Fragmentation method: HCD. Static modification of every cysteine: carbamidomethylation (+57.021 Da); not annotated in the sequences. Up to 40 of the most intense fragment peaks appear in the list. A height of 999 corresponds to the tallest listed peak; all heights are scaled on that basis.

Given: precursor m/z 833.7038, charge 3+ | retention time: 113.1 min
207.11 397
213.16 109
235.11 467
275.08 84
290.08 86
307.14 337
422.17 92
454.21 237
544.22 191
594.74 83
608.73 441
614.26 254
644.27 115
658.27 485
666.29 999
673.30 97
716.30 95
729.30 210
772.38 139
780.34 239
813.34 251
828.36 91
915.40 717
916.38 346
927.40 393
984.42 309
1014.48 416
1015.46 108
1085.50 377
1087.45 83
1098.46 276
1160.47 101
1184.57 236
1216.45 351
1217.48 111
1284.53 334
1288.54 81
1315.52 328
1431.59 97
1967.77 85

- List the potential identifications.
  ANEFHDVNCEVVAVSVDSHFSH
Conf.: 99%
Runners-up: none close

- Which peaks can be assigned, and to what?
  207.11	int FS-CO
235.11	int FS
275.08	int NC
290.08	int CE
544.22	b9++
608.73	b10++
614.26	y5
658.27	b11++
729.30	y6
813.34	b7
828.36	y7
915.40	y8
927.40	b8
1014.48	y9
1085.50	y10
1184.57	y11
1216.45	b10
1315.52	b11